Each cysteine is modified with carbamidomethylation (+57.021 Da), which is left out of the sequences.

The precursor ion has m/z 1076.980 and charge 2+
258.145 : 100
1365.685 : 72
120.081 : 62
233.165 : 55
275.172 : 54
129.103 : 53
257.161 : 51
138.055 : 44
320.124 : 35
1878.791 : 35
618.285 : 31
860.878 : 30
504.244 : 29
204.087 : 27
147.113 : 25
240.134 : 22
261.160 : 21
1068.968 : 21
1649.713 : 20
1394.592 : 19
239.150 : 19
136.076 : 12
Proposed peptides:
1. IFGDACDNCRNVLNNDQK - 0.90
Chemical formula: C86H137N29O32S2
Matched intensity: 72%
Protein: Thrombospondin-4 (THBS4, F7E0P3)
Taxon: Equus caballus
Order not fixed by the main ion series: I1-F2, G3-D4, C6-L13, N15-D16
Matched peaks:
258.145 : 100 [y2-NH3]
1365.685 : 72 [none]
120.081 : 62 [F immonium]
233.165 : 55 [a2]
275.172 : 54 [y2]
129.103 : 53 [y1-H2O]
257.161 : 51 [y2-H2O]
138.055 : 44 [none]
320.124 : 35 [internal FGD]
1878.791 : 35 [b16]
618.285 : 31 [y5]
860.878 : 30 [y14^2+]
504.244 : 29 [b5]
204.087 : 27 [none]
147.113 : 25 [y1]
240.134 : 22 [none]
261.160 : 21 [b2]
1068.968 : 21 [none]
1649.713 : 20 [b14]
1394.592 : 19 [none]
239.150 : 19 [none]
136.076 : 12 [none]

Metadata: Origin (species): Equus caballus. Experimental condition: material: synovial fluid; extract: ProteoMiner depleted. Digestion protease: trypsin. Spectra were acquired on Q Exactive.